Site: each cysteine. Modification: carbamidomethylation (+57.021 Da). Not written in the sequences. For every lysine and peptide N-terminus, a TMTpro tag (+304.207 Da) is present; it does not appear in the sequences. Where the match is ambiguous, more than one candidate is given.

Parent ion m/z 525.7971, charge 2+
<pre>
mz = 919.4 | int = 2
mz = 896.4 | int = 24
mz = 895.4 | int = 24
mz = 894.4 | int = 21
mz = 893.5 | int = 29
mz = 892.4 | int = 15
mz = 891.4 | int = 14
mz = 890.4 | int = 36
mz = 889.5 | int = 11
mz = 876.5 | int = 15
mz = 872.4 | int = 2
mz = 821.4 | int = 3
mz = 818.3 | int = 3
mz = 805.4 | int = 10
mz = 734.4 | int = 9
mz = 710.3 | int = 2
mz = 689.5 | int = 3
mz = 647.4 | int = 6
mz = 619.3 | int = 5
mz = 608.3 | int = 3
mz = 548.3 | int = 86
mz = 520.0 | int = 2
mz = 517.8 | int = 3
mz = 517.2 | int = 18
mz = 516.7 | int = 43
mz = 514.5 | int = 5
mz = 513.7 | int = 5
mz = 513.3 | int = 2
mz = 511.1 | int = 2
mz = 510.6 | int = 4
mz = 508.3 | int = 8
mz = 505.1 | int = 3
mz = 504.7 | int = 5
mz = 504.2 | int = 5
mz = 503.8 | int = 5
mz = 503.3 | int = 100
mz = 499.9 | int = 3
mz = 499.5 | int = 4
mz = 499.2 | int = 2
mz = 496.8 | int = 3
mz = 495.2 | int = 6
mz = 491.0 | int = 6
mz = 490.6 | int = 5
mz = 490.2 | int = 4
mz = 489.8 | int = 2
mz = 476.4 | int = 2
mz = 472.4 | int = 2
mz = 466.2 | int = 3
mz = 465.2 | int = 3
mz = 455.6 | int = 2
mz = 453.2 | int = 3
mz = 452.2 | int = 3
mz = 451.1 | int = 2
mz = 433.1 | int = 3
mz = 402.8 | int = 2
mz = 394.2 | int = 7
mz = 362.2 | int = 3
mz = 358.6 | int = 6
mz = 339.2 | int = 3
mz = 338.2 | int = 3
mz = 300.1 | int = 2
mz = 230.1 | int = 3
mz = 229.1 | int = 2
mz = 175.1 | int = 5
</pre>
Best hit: GADVSAAR 0.99
PTMs: only the fixed ones | Monoisotopic mass: 1049.5790 Da | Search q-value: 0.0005 | From protein: Protein-export membrane protein SecD (KY5_0190c, A0A291Q132) | Protein positions: 94-101 | Residues the ladder does not order: A2-D3
Peak identities:
503.3,y5
548.3,b3
516.7,prec-H2O^2
876.5,b7
805.4,b6
734.4,b5
647.4,b4
175.1,y1
362.2,b1
229.1,y2-NH3

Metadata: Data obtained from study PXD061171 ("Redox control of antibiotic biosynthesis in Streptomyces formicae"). The sample analysed here came from Streptomyces formicae. The sample: material: whole-cell biomass; medium: SFM agar; time: 5 days growth. Cleaved with trypsin. Mass spectrometer Orbitrap Eclipse, fragmentation CID. Low-resolution MS/MS; allow 0.5 m/z on fragment masses.